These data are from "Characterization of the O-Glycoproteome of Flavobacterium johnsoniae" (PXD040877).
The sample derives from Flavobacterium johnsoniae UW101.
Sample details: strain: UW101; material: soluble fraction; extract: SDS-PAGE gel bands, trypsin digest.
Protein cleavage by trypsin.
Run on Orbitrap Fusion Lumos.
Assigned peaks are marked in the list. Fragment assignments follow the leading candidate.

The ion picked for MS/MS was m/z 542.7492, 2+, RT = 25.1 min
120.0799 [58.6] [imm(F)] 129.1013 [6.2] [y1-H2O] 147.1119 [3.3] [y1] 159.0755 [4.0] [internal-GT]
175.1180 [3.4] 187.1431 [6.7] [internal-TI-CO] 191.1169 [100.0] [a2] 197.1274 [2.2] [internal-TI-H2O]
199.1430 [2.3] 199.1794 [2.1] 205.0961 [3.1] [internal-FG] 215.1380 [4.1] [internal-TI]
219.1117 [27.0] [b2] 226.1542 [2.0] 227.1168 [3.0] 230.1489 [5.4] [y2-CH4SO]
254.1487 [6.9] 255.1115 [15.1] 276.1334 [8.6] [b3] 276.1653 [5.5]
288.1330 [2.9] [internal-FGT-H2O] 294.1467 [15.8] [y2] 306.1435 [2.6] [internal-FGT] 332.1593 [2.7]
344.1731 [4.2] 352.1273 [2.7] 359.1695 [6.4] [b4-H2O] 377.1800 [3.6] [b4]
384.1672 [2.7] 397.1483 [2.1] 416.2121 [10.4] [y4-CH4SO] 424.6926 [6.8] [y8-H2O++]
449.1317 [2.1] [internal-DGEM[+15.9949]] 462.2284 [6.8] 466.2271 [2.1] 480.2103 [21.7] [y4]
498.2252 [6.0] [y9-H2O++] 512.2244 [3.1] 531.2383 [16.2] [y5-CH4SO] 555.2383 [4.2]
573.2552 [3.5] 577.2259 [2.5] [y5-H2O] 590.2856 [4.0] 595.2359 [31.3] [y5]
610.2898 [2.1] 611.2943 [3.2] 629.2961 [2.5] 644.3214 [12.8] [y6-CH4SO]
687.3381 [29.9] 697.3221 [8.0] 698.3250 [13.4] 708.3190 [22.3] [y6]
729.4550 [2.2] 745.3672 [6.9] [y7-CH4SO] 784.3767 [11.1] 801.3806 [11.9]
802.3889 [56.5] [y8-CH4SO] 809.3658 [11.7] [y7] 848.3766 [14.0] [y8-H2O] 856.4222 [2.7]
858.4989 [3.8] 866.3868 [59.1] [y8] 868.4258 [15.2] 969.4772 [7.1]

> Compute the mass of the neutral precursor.
1083.484 Da, from (m/z − 1.00728) × 2.

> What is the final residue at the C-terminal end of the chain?
K, that is, lysine.

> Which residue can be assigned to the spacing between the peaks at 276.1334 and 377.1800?
Taking the difference yields 101.0466, in agreement with threonine (T), residue mass 101.0477.

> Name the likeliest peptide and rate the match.
1) AFGTIDGEM[+15.9949]K: firm, 99%

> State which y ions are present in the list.
y1, y2, y4, y5, y6, y7 and y8.